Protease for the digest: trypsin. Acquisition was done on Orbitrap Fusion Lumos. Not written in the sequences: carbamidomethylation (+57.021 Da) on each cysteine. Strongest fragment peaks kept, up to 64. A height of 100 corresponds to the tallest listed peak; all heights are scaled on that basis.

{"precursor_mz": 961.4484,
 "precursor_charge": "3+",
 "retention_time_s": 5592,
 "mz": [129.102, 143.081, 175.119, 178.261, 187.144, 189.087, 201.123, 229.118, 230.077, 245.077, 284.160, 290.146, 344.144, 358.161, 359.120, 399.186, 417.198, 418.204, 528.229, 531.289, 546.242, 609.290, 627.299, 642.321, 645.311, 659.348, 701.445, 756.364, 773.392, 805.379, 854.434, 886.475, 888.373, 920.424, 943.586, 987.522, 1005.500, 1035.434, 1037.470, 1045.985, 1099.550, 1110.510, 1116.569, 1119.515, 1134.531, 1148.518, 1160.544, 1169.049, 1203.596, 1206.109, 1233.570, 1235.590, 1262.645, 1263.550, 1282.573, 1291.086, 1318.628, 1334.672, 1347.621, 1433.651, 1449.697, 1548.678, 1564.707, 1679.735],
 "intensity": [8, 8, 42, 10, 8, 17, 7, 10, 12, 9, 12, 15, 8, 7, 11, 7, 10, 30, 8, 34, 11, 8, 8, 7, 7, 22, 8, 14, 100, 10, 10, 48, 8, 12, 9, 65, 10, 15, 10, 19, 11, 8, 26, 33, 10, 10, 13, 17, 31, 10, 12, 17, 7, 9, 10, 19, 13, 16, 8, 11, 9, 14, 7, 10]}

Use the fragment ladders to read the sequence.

Neutral precursor mass: 2881.323 Da, from m/z 961.4484 at charge 3+.

y series, reading in from the C-terminus, initial value water plus a proton (19.018):
y1 175.119: +156.101 = R
y2 290.146: +115.027 = D
y3 418.204: +128.058 = Q
y4 531.289: +113.085 = L/I
y5 659.348: +128.059 = Q
y6 773.392: +114.044 = N
y7 886.475: +113.083 = L/I
y8 987.522: +101.047 = T
y9 1116.569: +129.047 = E
y10 1203.596: +87.027 = S
y11 1318.628: +115.032 = D
y12 1433.651: +115.023 = D
y13 1548.678: +115.027 = D
The gap from the last y ion to the whole peptide (MH+) is 1333.65, which corresponds to a gap, left open

Start at 1.007 (a proton) and follow the b series from the N-terminus:
b2 189.087: +188.080 = a gap consistent with G + M, or S + T
b4 417.198: +228.111 = a gap consistent with D + L/I, or E + V, or M + P
b5 546.242: +129.044 = E
b6 645.311: +99.069 = V
b 1005.500: +360.189 = a gap, left open
b 1134.531: +129.031 = E
b 1235.590: +101.059 = T
b 1334.672: +99.082 = V
b 1449.697: +115.025 = D
b 1564.707: +115.010 = D
b 1679.735: +115.028 = D

These singly charged ions give only part of the sequence: [188.080][228.111]EV[360.189]ETVDDDSETLNQLQDR. Read L as L or I.

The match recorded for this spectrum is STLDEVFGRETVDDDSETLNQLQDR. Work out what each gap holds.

ST accounts for the 188.080 gap (calc. 188.080).
LD accounts for the 228.111 gap (calc. 228.111).
FGR accounts for the 360.189 gap (calc. 360.191).
The peptide's calculated mass is 2881.321 Da.

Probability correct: 99%
Explained peaks: y1 175.119 | b2 189.087 | TV internal 201.123 | LD internal 229.118 | DE internal 245.077 | b3-H2O 284.160 | y2 290.146 | DEV internal 344.144 | LDE internal 358.161 | b4-H2O 399.186 | b4 417.198 | y3 418.204 | b5-H2O 528.229 | y4 531.289 | b5 546.242 | b11-H2O 2+ 609.290 | b6-H2O 627.299 | y5-NH3 642.321 | b6 645.311 | y5 659.348 | y6-NH3 756.364 | y6 773.392 | y7 886.475 | y8 987.522 | b9 1005.500 | y18-NH3 2+ 1037.470 | y18 2+ 1045.985 | y9-NH3 1099.550 | y19-H2O 2+ 1110.510 | y9 1116.569 | y19 2+ 1119.515 | b10 1134.531 | y20-NH3 2+ 1160.544 | y20 2+ 1169.049 | y10 1203.596 | y21 2+ 1233.570 | b11 1235.590 | y22-NH3 2+ 1282.573 | y22 2+ 1291.086 | y11 1318.628 | b12 1334.672 | y23 2+ 1347.621 | y12 1433.651 | b13 1449.697 | y13 1548.678 | b14 1564.707 | b15 1679.735